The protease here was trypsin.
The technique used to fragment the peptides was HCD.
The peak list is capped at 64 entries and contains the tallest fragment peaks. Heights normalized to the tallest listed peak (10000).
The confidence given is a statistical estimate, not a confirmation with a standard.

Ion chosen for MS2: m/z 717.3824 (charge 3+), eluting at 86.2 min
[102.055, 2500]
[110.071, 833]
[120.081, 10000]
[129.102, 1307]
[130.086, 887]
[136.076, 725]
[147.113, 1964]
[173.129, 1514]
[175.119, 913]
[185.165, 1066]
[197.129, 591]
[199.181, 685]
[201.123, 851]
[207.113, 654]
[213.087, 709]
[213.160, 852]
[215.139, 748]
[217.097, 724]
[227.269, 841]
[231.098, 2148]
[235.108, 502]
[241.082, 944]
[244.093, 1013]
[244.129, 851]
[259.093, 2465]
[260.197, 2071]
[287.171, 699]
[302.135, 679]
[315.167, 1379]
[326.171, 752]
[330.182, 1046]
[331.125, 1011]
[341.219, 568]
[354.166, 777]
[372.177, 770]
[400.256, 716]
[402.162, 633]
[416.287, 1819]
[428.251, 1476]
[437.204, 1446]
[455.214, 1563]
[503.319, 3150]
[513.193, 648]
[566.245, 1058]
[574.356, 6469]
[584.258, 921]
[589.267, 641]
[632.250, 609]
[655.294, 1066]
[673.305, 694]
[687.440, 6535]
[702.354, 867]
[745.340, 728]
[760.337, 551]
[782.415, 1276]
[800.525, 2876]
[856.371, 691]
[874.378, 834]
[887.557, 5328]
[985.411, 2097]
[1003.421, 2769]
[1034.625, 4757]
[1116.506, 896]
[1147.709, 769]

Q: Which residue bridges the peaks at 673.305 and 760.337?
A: gap=87.032; residue=serine (S); residue mass=87.032

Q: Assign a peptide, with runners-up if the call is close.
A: EELTEASNELFSLIASGVIK
Probability: 0.99

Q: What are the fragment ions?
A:
y1: 147.113
y2: 260.197
y4: 416.287
y5: 503.319
y6: 574.356
y7: 687.440
y8: 800.525
y9: 887.557
y10: 1034.625
y11: 1147.709
b2: 259.093
b3: 372.177
b6: 673.305
b7: 760.337
b8: 874.378
b9: 1003.421
b10: 1116.506
y1-H2O: 129.102
y1-NH3: 130.086
b2-H2O: 241.082
b3-H2O: 354.166
b4-H2O: 455.214
b5-H2O: 584.258
b6-H2O: 655.294
b8-H2O: 856.371
b9-H2O: 985.411
a1: 102.055
a2: 231.098
int(SL-CO): 173.129
int(VI-CO): 185.165
int(LT-H2O): 197.129
int(SL): 201.123
int(FS-CO): 207.113
int(VI): 213.160
int(LT): 215.139
int(FS-H2O): 217.097
int(FS): 235.108
int(NE): 244.093
int(SGV): 244.129
int(TEA): 302.135
int(ASGV): 315.167
int(SNE): 331.125
int(EASN): 402.162
immonium F: 120.081

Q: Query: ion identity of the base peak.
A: Peak at m/z 120.081, assigned immonium F: the immonium ion of phenylalanine.

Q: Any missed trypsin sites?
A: No.

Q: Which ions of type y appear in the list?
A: y1, y2, y4, y5, y6, y7, y8, y9, y10 and y11.